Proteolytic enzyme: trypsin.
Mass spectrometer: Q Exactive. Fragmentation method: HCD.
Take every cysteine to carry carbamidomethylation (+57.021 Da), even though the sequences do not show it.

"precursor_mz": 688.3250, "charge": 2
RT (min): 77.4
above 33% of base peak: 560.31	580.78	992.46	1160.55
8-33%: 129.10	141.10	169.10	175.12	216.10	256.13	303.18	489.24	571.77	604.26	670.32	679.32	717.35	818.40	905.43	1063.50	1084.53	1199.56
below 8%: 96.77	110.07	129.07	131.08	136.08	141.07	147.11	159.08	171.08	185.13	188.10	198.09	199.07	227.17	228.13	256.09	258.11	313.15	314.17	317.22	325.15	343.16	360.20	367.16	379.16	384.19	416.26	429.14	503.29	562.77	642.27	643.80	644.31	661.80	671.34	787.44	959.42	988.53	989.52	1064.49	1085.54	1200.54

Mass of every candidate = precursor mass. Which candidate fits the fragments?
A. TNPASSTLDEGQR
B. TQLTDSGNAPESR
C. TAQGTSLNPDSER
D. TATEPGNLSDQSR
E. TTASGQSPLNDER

Best fit: A
A count of matched b and y ions gives 15 for A, 1 for B, 1 for C, 1 for D and 1 for E.

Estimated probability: 99%
Explained peaks: 131.08 -> int AS-CO | 141.07 -> int AS-H2O | 141.10 -> int PA-CO | 159.08 -> int AS | 169.10 -> int PA | 175.12 -> y1 | 188.10 -> a2 | 198.09 -> b2-H2O | 199.07 -> b2-NH3 | 216.10 -> b2 | 256.13 -> int PAS | 303.18 -> y2 | 313.15 -> b3 | 343.16 -> int PASS | 360.20 -> y3 | 367.16 -> b4-NH3 | 384.19 -> b4 | 489.24 -> y4 | 571.77 -> y11-H2O²⁺ | 580.78 -> y11²⁺ | 604.26 -> y5 | 642.27 -> b7-NH3 | 679.32 -> precursor-H2O²⁺ | 717.35 -> y6 | 818.40 -> y7 | 905.43 -> y8 | 992.46 -> y9 | 1063.50 -> y10 | 1160.55 -> y11